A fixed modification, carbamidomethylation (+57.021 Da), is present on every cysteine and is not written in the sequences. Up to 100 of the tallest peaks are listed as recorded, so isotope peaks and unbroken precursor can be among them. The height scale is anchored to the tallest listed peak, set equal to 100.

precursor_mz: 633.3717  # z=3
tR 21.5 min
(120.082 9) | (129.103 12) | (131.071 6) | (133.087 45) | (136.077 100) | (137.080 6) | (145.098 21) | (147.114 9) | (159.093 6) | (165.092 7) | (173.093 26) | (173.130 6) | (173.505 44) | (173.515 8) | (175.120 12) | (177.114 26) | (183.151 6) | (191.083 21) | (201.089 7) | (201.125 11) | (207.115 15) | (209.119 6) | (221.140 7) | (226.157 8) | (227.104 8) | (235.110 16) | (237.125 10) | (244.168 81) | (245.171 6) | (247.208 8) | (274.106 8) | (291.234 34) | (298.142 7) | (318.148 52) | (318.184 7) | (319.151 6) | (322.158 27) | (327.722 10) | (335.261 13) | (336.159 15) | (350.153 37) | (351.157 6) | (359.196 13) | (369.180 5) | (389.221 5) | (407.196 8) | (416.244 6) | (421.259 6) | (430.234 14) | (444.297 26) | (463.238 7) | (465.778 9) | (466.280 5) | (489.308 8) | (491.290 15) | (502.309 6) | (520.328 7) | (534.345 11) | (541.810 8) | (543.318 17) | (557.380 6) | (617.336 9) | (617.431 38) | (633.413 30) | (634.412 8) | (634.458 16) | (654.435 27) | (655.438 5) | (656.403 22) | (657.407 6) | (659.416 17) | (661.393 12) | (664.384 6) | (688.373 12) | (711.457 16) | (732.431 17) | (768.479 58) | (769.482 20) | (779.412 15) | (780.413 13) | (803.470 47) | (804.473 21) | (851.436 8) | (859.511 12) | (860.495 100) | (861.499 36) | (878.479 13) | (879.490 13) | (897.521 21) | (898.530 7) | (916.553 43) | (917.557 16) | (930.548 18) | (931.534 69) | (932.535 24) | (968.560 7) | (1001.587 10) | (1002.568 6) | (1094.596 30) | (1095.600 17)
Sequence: LIGHIVPEAAEGGPIGLVR (firm, 99%)
PTMs: none | Formula: C86H144N24O24 | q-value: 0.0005 | Residues whose order the peaks leave open: L1-H4, V6-E8, G16-V18
Fragment annotation:
m/z 175.120: y1
m/z 327.722: y6^2
m/z 421.259: b4
m/z 444.297: y4
m/z 465.778: b9^2
m/z 466.280: b9^2 13C
m/z 534.345: b5
m/z 557.380: y5
m/z 654.435: y6
m/z 655.438: y6 13C
m/z 711.457: y7
m/z 768.479: y8
m/z 769.482: y8 13C
m/z 859.511: b8
m/z 897.521: y9
m/z 898.530: y9 13C
m/z 930.548: b9
m/z 968.560: y10
m/z 1001.587: b10

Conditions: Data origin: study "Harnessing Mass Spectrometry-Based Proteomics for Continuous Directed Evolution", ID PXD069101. The biological source of the sample is Saccharomyces cerevisiae. Sample conditions: method: nano C18 LC, Orbitrap Fusion DDA, label-free. Proteins were digested with trypsin. Ion dissociation was performed by HCD.